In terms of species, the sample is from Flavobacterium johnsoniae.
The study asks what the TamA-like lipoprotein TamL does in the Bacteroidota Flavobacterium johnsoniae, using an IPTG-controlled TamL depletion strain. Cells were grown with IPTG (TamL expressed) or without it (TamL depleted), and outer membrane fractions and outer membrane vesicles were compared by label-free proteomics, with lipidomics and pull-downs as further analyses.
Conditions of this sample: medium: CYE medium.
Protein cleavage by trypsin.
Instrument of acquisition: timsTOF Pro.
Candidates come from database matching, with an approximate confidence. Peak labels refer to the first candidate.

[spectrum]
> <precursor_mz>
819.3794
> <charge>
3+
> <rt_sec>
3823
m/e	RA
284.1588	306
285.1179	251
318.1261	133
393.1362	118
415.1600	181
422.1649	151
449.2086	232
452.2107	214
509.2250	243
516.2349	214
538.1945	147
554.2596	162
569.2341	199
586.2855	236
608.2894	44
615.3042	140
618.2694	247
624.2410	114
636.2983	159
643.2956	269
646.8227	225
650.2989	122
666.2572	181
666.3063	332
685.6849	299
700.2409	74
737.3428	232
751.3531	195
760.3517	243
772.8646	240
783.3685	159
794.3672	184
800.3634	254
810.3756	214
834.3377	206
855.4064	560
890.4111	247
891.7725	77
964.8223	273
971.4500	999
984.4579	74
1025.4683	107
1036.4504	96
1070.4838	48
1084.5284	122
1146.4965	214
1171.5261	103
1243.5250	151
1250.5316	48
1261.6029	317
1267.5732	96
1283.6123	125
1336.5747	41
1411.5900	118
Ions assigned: 666.3063 (y6) | 971.4500 (y9 +GFT) | 1084.5284 (y10 +L) | 586.2855 (y11^2 +S) | 737.3428 (y14^2 +SQS) | 636.2983 (b6) | 783.3685 (b7 +F) | 1070.4838 (b10 +AES) | 449.2086 (y8-NH3^2) | 284.1588 (b3-H2O) | 1267.5732 (b12-H2O) | 422.1649 (int(SGYN))
Candidate: LTSGYNFAESQSSLGFTSETSSR
Conf.: probable, 90%
Modifications: none
Calculated mass: 2455.1139 Da
Precursor error: +1.0 ppm
Intensity explained: 29%
Backbone bonds with an ion: 8 of 22
Organism: Flavobacterium johnsoniae
Residues whose order the peaks leave open: L1-N6, A8-E9, Q11-S12, G15-T17, S18-R23